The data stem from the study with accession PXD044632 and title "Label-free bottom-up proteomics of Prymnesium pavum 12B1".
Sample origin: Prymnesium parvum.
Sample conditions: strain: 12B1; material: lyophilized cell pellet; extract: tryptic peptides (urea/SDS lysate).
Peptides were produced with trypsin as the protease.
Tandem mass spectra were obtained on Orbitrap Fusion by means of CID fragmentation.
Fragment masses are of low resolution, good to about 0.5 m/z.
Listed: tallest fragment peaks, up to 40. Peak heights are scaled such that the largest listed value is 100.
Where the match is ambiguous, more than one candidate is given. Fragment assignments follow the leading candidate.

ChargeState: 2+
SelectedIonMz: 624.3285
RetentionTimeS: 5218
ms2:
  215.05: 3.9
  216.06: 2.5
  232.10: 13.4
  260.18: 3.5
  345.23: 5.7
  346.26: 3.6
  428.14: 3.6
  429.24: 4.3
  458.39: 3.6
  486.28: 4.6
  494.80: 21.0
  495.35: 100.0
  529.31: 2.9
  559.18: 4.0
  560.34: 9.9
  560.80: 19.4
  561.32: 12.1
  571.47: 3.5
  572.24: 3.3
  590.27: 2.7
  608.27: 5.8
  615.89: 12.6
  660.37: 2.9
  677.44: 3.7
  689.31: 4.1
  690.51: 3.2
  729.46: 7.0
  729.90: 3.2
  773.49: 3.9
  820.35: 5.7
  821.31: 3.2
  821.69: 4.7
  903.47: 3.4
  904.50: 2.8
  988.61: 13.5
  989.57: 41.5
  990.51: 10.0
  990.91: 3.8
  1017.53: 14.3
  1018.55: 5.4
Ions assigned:
- 345.23: y3 +IGR
- 458.39: y4 +L
- 529.31: y5 +A
- 820.35: y8 +GSF
- 988.61: y10 +PA
- 494.80: y10^2
- 560.80: y11^2 +M
- 260.18: b3 +GAM
- 428.14: b5 +PA
- 903.47: b10
- 215.05: y2-17
- 232.10: y2 or a3
- 821.31: y8+i
Sequences that fit:
1. GAMPAGSFALIGR | high, 99%
PTMs: none; Formula: C55H90N16O15S; Mass error: -5.4 ppm; Intensity explained: 27%; Backbone bonds with an ion: 6 of 12; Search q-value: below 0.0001; From protein: Enoyl reductase (ER) domain-containing protein (AB1Y20_020016, A0AB34JWU6); Location: 279-291; Residues the ladder does not order: G1-A2, P4-A5, G6-F8, I11-R13